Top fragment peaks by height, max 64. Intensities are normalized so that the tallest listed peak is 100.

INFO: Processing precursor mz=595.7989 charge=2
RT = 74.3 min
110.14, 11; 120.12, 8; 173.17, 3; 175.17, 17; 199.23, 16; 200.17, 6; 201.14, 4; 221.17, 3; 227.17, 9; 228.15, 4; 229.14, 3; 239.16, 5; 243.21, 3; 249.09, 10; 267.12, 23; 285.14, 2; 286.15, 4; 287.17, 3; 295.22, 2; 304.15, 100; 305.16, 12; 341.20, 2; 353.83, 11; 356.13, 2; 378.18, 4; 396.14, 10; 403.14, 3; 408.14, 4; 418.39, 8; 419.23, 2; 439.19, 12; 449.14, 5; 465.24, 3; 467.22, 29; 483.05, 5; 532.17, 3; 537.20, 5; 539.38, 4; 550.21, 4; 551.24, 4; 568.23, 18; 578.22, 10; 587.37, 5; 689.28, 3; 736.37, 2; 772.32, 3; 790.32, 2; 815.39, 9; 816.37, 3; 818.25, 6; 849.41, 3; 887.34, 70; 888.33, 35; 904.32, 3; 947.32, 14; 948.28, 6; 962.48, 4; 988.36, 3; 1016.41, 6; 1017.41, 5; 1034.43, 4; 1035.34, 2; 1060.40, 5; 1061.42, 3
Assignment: ATMNAIREER 0.40 / RANC(+57.02)EAARSR 0.05 / none of these 0.55
Another sequence also explains some of the peaks.
Fragment annotation, taking the likeliest candidate: 173.17 [b2] | 175.17 [y1] | 304.15 [y2 or b3] | 418.39 [b4] | 419.23 [b4 13C] | 887.34 [y7 or b8] | 1016.41 [b9] | 1017.41 [b9 13C]

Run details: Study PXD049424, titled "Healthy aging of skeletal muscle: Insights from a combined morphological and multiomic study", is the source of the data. The sample derives from Homo sapiens. The sample: material: skeletal muscle biopsy; clinical group: healthy (no neuromuscular disorder); extract: whole tissue protein lysate, tryptic digest. Proteins were cut into peptides with trypsin. Instrument: Orbitrap Fusion Lumos, HCD. Fragment tolerance: 0.5 m/z.